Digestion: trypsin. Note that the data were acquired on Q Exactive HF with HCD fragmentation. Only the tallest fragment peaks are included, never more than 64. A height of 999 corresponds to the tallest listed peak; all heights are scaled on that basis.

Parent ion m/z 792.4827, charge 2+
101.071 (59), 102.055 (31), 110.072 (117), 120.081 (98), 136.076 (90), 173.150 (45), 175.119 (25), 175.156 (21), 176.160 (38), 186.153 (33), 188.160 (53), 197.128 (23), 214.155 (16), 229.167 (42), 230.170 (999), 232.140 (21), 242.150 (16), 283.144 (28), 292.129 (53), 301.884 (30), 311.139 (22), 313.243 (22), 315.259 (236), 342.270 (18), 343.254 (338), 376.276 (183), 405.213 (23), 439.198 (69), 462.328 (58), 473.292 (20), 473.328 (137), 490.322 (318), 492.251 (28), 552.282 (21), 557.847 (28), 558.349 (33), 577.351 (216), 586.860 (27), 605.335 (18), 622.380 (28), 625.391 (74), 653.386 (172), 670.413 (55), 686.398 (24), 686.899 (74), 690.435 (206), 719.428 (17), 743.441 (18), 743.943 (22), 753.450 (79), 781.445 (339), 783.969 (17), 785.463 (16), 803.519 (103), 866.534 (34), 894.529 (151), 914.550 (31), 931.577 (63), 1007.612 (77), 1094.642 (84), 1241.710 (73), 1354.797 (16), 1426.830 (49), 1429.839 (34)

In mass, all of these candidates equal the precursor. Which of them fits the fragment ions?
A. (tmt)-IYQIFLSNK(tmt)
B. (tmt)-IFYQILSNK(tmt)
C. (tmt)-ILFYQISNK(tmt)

Option B: (tmt)-IFYQILSNK(tmt). Matched b and y ions: 9 for A, 13 for B and 9 for C.

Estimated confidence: 99%
Interpreted peaks:
- 101.07: Imm-Q
- 120.08: Imm-F
- 136.08: Imm-Y
- 214.16: internal QI-CO
- 230.17: cleaved tag
- 242.15: internal QI
- 283.14: internal FY-CO
- 292.13: internal YQ
- 311.14: internal FY
- 315.26: a1
- 343.25: b1
- 376.28: y1
- 405.21: internal YQI
- 439.20: internal FYQ
- 462.33: a2
- 473.29: y2-NH3
- 490.32: b2
- 552.28: internal FYQI
- 577.35: y3
- 625.39: a3
- 653.39: b3
- 690.44: y4
- 753.45: a4
- 781.45: b4
- 783.97: precursor-NH3(2+)
- 803.52: y5
- 866.53: a5
- 894.53: b5
- 914.55: y6-NH3
- 931.58: y6
- 1007.61: b6
- 1094.64: b7
- 1241.71: y8